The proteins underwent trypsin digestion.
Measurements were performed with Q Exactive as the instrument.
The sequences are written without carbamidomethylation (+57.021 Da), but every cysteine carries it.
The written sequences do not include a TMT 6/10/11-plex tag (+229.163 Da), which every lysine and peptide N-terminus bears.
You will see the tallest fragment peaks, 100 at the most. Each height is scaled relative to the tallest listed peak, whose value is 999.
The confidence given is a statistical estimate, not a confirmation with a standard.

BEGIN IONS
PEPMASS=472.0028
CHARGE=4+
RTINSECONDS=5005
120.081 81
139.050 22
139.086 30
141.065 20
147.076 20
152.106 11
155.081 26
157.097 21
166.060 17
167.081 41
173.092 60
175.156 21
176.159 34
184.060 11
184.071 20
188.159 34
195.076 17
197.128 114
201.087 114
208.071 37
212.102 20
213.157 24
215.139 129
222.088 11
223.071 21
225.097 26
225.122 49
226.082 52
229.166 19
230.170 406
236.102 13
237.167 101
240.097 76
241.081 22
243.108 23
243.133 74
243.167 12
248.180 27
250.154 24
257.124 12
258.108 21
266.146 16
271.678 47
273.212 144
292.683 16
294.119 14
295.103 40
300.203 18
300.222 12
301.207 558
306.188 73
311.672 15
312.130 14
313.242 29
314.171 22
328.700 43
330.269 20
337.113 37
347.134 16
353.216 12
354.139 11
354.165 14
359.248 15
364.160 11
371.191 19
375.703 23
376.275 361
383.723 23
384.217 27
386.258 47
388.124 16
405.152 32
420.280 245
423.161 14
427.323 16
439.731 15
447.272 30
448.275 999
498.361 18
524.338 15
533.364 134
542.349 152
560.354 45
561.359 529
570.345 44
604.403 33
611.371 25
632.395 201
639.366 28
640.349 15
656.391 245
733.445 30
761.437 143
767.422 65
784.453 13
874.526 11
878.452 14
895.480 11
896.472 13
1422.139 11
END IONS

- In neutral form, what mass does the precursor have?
  First m/z − 1.00728, then × 4: 1883.982 Da.

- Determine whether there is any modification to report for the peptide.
  Yes. To be listed: phosphorylation on S10.

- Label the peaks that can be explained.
  376.275  y1
237.167  y2++
301.207  b1
448.275  b2
561.359  b3
632.395  b4
761.437  b5
874.526  b6
359.248  y1-NH3
542.349  y3-H3PO4
271.678  y3-H3PO4++
656.391  y4-H3PO4
328.700  y4-H3PO4++
784.453  y5-H3PO4
273.212  a1
420.280  a2
533.364  a3
604.403  a4
733.445  a5
173.092  int. AE-CO
201.087  int. AE
215.139  int. EL-CO
225.122  int. EL-H2O
240.097  int. EQ-H2O
243.108  int. QN
243.133  int. EL
258.108  int. EQ
314.171  int. LAE
371.191  int. LEQ
120.081  imm(F)
230.170  intact tag

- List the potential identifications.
  1. AFLAELEQNS(+79.97)PK | very strong, 99%